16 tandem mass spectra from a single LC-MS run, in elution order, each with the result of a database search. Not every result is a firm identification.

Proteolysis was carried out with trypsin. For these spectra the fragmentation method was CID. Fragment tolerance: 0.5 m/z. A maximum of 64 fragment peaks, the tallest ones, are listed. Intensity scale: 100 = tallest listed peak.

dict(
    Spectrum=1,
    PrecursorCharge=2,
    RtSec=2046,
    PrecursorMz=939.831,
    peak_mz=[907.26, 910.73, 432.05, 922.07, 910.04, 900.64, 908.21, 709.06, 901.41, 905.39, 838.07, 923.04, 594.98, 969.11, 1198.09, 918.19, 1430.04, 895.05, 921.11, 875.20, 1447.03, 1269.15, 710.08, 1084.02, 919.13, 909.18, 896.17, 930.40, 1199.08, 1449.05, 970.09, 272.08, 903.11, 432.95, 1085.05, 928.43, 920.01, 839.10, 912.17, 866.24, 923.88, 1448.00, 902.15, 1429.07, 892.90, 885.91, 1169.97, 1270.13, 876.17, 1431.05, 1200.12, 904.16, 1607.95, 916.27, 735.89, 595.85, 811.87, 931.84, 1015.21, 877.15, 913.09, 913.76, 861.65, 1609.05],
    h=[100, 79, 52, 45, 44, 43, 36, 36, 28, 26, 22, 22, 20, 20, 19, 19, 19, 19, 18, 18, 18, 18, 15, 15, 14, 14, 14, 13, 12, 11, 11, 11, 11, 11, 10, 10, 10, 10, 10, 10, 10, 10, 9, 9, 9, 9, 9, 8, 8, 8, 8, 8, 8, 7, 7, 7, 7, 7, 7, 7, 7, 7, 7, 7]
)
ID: SC[+57.0215]DSC[+57.0215]ANN[+0.9840]MENYC[+57.0215]PR - 90%
Theoretical neutral mass: 1877.6437 Da
Explained intensity: 39%
Stretches of unproven order: S1-C5, P14-R15
Fragment annotation:
y_2 272.08
y_3 432.05
y_3 iso1 432.95
y_4 594.98
y_4 iso1 595.85
y_5 709.06
y_5 iso1 710.08
y_6 838.07
y_6 iso1 839.10
b_8-NH3 892.90
b_8 910.04
precursor-H2O^2+ 930.40
y_7 969.11
y_7 iso1 970.09
y_8 1084.02
y_8 iso1 1085.05
b_10 1169.97
y_9 1198.09
y_9 iso1 1199.08
y_10 1269.15
y_10 iso1 1270.13
b_12-H2O or y_11 1429.07
b_12-NH3 1430.04
b_12-NH3 iso1 1431.05
b_12 1447.03
b_12 iso1 1448.00

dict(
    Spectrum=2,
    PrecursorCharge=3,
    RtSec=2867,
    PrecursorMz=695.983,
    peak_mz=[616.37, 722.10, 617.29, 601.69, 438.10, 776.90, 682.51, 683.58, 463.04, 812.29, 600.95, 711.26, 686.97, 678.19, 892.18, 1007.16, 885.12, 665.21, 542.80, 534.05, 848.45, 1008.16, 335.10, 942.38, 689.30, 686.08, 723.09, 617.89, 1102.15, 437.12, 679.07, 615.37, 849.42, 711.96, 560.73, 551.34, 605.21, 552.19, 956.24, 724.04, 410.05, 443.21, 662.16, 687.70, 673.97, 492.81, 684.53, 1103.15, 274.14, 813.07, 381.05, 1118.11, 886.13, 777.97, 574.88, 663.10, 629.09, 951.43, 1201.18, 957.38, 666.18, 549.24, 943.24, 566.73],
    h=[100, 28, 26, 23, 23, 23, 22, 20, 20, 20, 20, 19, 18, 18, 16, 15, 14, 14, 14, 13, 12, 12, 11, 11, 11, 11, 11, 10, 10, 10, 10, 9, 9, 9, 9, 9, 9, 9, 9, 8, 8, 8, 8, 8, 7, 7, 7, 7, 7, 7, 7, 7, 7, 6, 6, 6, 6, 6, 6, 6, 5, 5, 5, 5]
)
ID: IASSNGNDETIVYGMAQC[+57.0215]R - 90%
Theoretical neutral mass: 2084.9255 Da
Explained intensity: 32%
Stretches of unproven order: I1-A2, S3-T10
Fragment annotation:
y_2 335.10
y_7^2+ 443.21
y_3 463.04
y_8^2+ 492.81
y_4 534.05
b_11-H2O^2+ 542.80
y_9^2+ 549.24
y_5 665.21
y_5 iso1 666.18
b_14^2+ 711.26
y_6 722.10
y_6 iso1 723.09
b_15^2+ 776.90
b_16^2+ 812.29
y_7 885.12
y_7 iso1 886.13
y_17-H2O^2+ 942.38
y_17^2+ 951.43
b_18^2+ 956.24
b_11 1102.15
b_11 iso1 1103.15

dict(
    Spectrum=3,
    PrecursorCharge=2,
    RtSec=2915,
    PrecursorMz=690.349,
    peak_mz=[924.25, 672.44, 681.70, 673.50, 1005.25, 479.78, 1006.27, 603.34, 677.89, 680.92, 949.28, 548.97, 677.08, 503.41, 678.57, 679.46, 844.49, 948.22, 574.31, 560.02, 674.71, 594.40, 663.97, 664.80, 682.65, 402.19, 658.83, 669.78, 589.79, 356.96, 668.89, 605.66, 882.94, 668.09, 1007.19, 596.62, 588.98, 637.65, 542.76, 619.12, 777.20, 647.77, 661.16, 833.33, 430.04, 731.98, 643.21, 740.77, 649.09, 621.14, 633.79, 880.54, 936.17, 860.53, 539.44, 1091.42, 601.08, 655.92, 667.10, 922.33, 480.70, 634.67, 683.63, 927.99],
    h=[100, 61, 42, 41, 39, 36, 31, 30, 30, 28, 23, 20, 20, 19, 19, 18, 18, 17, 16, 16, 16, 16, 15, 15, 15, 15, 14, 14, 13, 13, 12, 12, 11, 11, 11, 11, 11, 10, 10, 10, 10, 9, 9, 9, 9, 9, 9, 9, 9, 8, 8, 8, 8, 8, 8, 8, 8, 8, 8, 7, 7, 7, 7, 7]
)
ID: SSSIGN[+0.9840]GVQFLNR - 90%; SSSIGNGVQ[+0.9840]FLNR - 5%
Theoretical neutral mass: 1378.6841 Da
Explained intensity: 19%
Stretches of unproven order: S3-I4, G7-V8, N12-R13
Fragment annotation under the best match:
b_4-H2O 356.96
y_3 402.19
y_4 548.97
y_11^2+ 603.34
y_5 677.08
y_7 833.33
y_8 948.22
y_9 1005.25
y_9 iso1 1006.27
b_11 1091.42

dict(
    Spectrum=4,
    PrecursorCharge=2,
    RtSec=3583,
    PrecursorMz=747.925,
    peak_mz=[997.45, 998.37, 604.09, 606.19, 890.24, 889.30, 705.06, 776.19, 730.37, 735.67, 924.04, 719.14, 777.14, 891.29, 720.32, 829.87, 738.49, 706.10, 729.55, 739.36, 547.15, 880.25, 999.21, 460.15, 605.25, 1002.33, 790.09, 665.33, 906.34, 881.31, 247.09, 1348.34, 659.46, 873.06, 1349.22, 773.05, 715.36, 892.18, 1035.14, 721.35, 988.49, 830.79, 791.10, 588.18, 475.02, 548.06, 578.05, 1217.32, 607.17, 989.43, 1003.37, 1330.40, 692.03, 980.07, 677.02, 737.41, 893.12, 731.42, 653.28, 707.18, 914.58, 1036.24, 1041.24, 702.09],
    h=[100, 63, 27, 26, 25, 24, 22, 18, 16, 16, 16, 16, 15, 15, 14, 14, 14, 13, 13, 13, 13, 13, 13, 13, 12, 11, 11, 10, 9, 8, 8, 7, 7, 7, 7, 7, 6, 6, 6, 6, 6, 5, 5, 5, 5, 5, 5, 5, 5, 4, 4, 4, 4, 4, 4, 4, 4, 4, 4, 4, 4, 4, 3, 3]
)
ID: YDN[+0.9840]LVIATGSTVIK - 90%
Theoretical neutral mass: 1493.7977 Da
Explained intensity: 31%
Stretches of unproven order: Y1-L4, T11-K14
Fragment annotation:
y_4 460.15
y_5 547.15
y_5 iso1 548.06
a_5 578.05
b_5-H2O 588.18
y_6 604.09
y_6 iso1 605.25
b_5 606.19
b_5 iso1 607.17
b_6-NH3 702.09
b_6 719.14
precursor-H2O^2+ 738.49
y_8 776.19
b_7 790.09
b_7 iso1 791.10
y_9 889.30
b_8 891.29
b_8 iso1 892.18
y_10 988.49
y_10 iso1 989.43
b_12-H2O 1217.32
b_13-H2O 1330.40

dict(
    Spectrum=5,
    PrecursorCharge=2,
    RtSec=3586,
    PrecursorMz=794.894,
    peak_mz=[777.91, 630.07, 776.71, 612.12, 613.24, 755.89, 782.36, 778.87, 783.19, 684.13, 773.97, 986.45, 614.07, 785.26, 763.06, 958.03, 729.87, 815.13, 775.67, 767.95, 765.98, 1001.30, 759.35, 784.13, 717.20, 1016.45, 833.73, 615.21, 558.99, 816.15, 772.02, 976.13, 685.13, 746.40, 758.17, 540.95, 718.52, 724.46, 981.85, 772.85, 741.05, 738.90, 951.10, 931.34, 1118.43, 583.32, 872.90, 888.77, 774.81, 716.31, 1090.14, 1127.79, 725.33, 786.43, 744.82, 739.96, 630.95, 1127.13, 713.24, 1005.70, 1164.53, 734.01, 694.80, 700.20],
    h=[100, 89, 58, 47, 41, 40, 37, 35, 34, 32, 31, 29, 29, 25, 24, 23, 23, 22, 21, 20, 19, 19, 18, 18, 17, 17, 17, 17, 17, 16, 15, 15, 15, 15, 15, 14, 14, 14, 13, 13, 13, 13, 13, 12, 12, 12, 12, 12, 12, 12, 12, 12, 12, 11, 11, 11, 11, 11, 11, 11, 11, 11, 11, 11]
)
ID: SAAGTAEWMAPEVLR - 30%; QRWC[+57.0215]WAAGELVGR - 5%; none of these - 65%
Fragment annotation under the best match:
y_6 684.13
y_6 iso1 685.13
b_8 773.97
b_8 iso1 774.81
y_7 815.13
b_10 976.13
y_8 1001.30

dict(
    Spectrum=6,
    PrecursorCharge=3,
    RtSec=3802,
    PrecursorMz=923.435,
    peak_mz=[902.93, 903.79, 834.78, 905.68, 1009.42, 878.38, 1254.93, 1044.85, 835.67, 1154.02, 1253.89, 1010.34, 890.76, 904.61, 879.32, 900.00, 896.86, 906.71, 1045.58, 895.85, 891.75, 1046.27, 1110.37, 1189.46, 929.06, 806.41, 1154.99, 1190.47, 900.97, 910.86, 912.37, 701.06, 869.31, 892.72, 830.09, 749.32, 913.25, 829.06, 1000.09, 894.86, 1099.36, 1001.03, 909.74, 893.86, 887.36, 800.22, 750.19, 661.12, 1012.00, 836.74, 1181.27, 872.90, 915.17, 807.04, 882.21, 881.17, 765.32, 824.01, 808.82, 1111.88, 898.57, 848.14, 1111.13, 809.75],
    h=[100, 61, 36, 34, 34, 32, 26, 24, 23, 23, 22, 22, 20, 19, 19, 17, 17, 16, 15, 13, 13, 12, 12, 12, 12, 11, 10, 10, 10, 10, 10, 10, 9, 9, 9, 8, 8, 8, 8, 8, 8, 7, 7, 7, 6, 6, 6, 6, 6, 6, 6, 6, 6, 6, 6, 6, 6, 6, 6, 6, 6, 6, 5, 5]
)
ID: FLEASMAYVSGNPIM[+15.9949]TDKEYDELK with an M+1 precursor - 99%
Theoretical neutral mass: 2766.2768 Da
Explained intensity: 25%
Stretches of unproven order: F1-E3, Y8-V9, I14-E22, L23-K24
Fragment annotation:
y_11^2+ 701.06
y_12^2+ 749.32
y_13^2+ 806.41
y_14^2+ 834.78
y_15^2+ 878.38
y_17^2+ 1009.42
y_18^2+ 1044.85
y_19^2+ 1110.37
y_20^2+ 1154.02
y_21^2+ 1189.46
b_22^2+ 1254.93

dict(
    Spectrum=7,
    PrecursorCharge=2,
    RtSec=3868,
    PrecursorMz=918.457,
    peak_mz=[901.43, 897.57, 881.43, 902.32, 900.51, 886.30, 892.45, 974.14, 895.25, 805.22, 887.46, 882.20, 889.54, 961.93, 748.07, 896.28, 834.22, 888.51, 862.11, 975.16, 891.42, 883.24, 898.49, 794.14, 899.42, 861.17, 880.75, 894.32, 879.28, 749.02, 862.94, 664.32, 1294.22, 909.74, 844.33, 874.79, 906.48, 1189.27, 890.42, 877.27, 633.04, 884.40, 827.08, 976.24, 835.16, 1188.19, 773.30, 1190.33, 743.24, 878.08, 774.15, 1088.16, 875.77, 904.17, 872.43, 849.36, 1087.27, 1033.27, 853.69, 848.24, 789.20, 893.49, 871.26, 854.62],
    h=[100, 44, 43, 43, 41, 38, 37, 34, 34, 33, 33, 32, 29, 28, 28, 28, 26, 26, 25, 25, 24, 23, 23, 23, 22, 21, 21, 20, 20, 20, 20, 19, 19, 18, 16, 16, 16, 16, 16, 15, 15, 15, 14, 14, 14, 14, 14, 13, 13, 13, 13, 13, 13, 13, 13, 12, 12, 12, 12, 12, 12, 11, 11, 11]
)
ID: unknown

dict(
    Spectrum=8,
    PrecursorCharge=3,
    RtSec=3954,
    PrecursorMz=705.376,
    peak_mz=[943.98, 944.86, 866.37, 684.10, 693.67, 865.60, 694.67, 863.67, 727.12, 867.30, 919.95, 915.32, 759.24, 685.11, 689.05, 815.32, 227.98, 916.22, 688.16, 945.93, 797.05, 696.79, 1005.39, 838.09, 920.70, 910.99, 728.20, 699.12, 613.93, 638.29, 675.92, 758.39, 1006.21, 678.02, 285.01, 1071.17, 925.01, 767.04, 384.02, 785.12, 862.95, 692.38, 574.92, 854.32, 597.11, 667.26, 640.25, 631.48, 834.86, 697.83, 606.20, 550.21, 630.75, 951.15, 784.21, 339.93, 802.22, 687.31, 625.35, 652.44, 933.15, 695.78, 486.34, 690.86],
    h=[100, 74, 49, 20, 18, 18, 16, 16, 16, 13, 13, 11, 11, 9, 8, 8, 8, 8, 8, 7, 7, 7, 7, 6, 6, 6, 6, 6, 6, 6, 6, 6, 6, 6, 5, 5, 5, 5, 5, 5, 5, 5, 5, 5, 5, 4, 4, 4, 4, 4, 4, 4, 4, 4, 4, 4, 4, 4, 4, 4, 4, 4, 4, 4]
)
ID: NLGVTLLQGDLYDHESLVK - 85%; none of these - 15%
Theoretical neutral mass: 2113.1055 Da
Explained intensity: 29%
Stretches of unproven order: N1-L2, L7-Q8, G9-K19
Fragment annotation:
b_3 285.01
y_11^2+ 638.29
y_13^2+ 759.24
y_14^2+ 815.32
y_15^2+ 866.37
y_16^2+ 915.32
y_17^2+ 943.98

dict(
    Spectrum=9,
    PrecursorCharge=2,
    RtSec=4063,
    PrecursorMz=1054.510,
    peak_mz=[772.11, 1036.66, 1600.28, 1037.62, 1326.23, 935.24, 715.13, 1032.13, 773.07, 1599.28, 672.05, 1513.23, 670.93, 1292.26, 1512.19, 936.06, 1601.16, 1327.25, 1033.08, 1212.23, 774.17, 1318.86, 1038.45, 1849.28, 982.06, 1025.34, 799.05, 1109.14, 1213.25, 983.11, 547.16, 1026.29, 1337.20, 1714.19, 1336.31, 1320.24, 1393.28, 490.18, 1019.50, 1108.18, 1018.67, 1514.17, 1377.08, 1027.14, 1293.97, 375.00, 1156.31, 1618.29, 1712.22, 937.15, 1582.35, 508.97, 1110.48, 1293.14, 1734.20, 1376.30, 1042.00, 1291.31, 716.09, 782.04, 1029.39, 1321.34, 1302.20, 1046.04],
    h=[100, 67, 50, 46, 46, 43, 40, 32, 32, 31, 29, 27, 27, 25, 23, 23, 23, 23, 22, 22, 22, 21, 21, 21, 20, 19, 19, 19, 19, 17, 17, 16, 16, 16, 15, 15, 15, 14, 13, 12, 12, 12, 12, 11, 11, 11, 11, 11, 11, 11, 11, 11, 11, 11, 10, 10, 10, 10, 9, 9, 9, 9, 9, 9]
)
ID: GPLQISWNYNYGPAGN[+0.9840]DIK - 95%
Theoretical neutral mass: 2107.0011 Da
Explained intensity: 48%
Stretches of unproven order: G1-I5, Y9-N10, P13-A14, D17-K19
Fragment annotation:
y_3 375.00
y_4 490.18
b_5 508.97
y_5 547.16
y_7 715.13
y_7 iso1 716.09
y_8 772.11
y_8 iso1 773.07
b_7 782.04
y_9 935.24
y_9 iso1 936.06
y_10-NH3 1032.13
y_10-NH3 iso1 1033.08
precursor-NH3^2+ 1046.04
b_10-NH3 1156.31
y_11 1212.23
y_11 iso1 1213.25
y_12 1326.23
y_12 iso1 1327.25
b_11 1336.31
b_11 iso1 1337.20
b_12-NH3 1376.30
b_12 1393.28
y_13 1512.19
y_13 iso1 1513.23
y_14-NH3 1582.35
y_14 1599.28

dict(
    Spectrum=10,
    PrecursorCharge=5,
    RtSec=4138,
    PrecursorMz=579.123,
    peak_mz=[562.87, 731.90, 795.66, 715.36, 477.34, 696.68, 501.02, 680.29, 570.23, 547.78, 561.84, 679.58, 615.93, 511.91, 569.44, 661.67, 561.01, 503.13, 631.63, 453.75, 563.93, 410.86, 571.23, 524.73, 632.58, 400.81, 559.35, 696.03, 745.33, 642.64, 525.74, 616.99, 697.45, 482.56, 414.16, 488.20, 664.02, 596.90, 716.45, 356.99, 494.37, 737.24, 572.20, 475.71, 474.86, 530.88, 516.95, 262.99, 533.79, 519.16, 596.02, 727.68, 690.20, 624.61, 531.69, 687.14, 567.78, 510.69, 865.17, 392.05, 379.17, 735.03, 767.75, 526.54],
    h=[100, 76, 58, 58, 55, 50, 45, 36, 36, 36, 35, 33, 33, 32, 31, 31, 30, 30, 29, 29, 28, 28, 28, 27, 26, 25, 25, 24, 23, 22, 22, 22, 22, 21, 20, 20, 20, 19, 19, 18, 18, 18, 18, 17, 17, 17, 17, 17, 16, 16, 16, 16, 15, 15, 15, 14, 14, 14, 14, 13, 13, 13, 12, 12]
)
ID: PFPSHVIGLAGPGAGAAEVIPHIEADLKK - 80%; none of these - 20%
Fragment annotation:
b_9^2+ 474.86
y_4 503.13
b_13^2+ 615.93
b_15^2+ 680.29
y_12^2+ 696.68
b_16^2+ 715.36
y_13^2+ 731.90
b_19^2+ 865.17

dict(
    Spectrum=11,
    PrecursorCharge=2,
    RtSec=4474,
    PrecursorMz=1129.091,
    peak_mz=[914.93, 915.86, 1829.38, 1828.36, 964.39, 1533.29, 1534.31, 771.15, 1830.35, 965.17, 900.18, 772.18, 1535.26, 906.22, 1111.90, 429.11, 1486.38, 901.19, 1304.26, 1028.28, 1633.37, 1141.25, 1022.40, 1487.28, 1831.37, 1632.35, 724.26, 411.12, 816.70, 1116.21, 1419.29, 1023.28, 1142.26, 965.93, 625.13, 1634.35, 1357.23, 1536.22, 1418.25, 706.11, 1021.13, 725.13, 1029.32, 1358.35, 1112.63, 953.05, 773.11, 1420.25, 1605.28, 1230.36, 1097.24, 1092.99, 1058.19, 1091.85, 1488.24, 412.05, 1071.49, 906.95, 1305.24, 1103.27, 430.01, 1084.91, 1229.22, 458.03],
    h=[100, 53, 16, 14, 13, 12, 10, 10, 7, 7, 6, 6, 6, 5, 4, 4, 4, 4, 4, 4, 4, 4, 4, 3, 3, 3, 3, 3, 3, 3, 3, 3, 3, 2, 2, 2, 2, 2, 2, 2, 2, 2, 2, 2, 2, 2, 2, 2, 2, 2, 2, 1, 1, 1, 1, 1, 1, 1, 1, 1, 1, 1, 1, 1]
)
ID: DTIVPVVNN[+0.9840]YLQEPTDLVAR - 55%; DTIVPVVN[+0.9840]NYLQEPTDLVAR - 35%
Fragment annotation under the best match:
b_4-H2O 411.12
b_4 429.11
b_4 iso1 430.01
y_4 458.03
b_6 625.13
b_7 724.26
b_7 iso1 725.13
y_7 771.15
y_7 iso1 772.18
y_14^2+ 816.70
y_8 900.18
y_8 iso1 901.19
y_16^2+ 914.93
y_17^2+ 964.39
y_9 1028.28
y_9 iso1 1029.32
b_10 1116.21
y_10 1141.25
y_10 iso1 1142.26
y_11 1304.26
y_11 iso1 1305.24
y_12 1419.29
y_12 iso1 1420.25
b_13 1486.38
b_13 iso1 1487.28
y_13 1533.29
y_13 iso1 1534.31

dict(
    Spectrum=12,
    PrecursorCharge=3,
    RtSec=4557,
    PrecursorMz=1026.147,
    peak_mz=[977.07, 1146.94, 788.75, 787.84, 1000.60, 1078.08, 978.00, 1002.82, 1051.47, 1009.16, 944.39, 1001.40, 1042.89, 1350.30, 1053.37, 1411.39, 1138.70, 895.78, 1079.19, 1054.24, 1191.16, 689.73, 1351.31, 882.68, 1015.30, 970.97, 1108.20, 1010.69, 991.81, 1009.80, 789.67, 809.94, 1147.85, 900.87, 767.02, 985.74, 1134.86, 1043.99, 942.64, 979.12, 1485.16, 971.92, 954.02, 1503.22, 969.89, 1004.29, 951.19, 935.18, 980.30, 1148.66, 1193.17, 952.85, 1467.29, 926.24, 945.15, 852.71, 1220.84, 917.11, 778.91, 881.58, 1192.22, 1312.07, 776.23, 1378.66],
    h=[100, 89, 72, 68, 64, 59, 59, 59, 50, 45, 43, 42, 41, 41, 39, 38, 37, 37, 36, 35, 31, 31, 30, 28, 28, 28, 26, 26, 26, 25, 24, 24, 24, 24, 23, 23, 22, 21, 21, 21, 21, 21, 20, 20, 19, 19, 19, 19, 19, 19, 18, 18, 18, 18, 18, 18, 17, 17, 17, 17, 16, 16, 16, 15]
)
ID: SSFNTTFWTTNSGAPVWNNTSAMTIGQR - 90%
Theoretical neutral mass: 3075.4145 Da
Explained intensity: 19%
Stretches of unproven order: S1-F7, S12-A14, P15-V16, W17-S21, A22-R28
Fragment annotation:
y_7 776.23
y_14^2+ 787.84
y_17^2+ 895.78
y_18^2+ 952.85
y_19^2+ 1002.82
y_20^2+ 1053.37
y_21^2+ 1146.94
b_25-H2O^2+ 1350.30
y_12 1378.66

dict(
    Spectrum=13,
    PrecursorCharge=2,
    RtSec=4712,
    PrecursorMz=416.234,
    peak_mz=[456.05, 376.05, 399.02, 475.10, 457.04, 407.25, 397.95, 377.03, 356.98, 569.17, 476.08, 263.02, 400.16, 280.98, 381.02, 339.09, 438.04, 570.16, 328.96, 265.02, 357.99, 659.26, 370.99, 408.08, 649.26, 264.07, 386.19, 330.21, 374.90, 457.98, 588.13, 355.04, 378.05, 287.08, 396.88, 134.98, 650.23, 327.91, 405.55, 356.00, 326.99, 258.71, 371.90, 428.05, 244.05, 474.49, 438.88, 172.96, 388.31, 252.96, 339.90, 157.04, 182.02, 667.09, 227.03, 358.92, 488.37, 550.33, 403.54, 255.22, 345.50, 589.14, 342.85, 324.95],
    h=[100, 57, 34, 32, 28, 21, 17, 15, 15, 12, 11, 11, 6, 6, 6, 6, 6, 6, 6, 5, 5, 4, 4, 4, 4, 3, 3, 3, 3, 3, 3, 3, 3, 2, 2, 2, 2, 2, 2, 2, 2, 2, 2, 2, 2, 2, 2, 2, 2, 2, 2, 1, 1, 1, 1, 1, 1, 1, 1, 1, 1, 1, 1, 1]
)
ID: GDAIVLPF - 98%
Theoretical neutral mass: 830.4538 Da
Explained intensity: 65%
Stretches of unproven order: G1-D2, P7-F8
Fragment annotation:
y_2 263.02
b_4-H2O 339.09
b_4 356.98
y_3 376.05
y_3 iso1 377.03
precursor-H2O^2+ 407.25
b_5-H2O 438.04
b_5-H2O iso1 438.88
b_5 456.05
b_5 iso1 457.04
y_4 475.10
y_4 iso1 476.08
b_6 569.17
y_5 588.13
y_5 iso1 589.14
y_6 659.26

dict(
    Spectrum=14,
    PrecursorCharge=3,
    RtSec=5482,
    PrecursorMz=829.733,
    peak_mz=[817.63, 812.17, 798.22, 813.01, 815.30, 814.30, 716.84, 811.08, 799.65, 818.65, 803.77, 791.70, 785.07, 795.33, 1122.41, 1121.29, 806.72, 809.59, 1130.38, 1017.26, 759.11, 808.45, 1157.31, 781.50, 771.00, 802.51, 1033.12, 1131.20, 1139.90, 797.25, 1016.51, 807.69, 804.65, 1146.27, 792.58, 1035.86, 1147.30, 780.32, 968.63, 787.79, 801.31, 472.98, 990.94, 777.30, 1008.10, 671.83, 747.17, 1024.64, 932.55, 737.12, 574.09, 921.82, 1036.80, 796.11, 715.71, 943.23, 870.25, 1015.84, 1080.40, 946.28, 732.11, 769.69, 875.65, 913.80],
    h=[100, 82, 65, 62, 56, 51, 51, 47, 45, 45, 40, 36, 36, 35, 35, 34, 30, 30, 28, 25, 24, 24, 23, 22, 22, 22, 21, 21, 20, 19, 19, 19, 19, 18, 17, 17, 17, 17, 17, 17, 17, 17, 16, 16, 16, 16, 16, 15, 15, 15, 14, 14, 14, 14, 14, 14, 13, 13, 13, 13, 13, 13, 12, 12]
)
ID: NLTEEEVAFISQCATNYTNLAR - 70%; none of these - 30%
Fragment annotation:
y_14^2+ 801.31
b_7 815.30
b_18^2+ 1008.10
y_18^2+ 1015.84
y_19^2+ 1080.40
b_21^2+ 1157.31

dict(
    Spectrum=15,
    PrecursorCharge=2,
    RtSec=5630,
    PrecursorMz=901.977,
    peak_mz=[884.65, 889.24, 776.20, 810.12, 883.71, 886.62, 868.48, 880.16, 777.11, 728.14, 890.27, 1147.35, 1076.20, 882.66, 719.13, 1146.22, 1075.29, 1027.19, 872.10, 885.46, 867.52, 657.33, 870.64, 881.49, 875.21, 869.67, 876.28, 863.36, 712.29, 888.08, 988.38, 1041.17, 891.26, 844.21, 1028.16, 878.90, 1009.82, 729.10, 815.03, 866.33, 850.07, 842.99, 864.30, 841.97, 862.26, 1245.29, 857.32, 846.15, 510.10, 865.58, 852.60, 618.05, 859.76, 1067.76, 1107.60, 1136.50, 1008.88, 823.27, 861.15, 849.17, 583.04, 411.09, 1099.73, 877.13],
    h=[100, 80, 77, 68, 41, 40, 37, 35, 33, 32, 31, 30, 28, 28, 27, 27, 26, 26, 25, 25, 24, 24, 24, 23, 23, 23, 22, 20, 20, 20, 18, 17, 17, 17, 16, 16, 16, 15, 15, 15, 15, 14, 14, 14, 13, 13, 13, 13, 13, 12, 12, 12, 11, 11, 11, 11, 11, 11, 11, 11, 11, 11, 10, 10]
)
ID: PSPEFVASVLGTWLSGR - 99%
Theoretical neutral mass: 1801.9363 Da
Explained intensity: 35%
Stretches of unproven order: P1-S2, P3-E4, W13-R17
Fragment annotation:
b_4 411.09
y_5 618.05
y_6 719.13
b_7 728.14
b_7 iso1 729.10
y_7 776.20
y_7 iso1 777.11
y_15^2+ 810.12
b_8 815.03
y_8 889.24
y_8 iso1 890.27
y_9 988.38
b_10 1027.19
b_10 iso1 1028.16
y_10 1075.29
y_11 1146.22
y_12 1245.29

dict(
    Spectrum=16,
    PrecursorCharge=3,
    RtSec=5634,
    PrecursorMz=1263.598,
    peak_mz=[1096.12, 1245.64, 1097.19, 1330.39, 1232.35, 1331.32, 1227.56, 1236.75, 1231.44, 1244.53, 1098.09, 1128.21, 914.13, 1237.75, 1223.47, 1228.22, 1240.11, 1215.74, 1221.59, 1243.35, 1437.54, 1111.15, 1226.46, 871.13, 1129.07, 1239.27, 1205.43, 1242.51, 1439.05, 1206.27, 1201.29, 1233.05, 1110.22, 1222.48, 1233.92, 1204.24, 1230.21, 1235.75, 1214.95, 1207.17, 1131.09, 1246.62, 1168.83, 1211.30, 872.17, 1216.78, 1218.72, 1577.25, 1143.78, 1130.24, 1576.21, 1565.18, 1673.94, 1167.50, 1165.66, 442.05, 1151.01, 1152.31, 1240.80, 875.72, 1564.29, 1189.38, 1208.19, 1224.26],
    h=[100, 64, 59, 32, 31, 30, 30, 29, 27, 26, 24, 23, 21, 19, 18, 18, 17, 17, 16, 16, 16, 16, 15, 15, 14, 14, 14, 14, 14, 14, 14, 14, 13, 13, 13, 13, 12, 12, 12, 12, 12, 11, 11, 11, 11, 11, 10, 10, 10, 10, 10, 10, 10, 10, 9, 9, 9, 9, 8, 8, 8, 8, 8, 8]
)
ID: SDPAAPVYITIGDGGNLEGLVYEMTQPQPDYSAYR with an M+1 precursor - 60%; none of these - 40%
Fragment annotation:
b_5 442.05
y_7 871.13
b_9 or b_19^2+ 914.13
y_9 1096.12
y_9 iso1 1097.19
b_11-H2O 1110.22
b_11 1128.21
b_11 iso1 1129.07
y_21^2+ 1215.74
b_24^2+ 1232.35
y_22^2+ 1244.53
y_24^2+ 1330.39
y_26^2+ 1437.54
b_30^2+ 1565.18
y_30^2+ 1673.94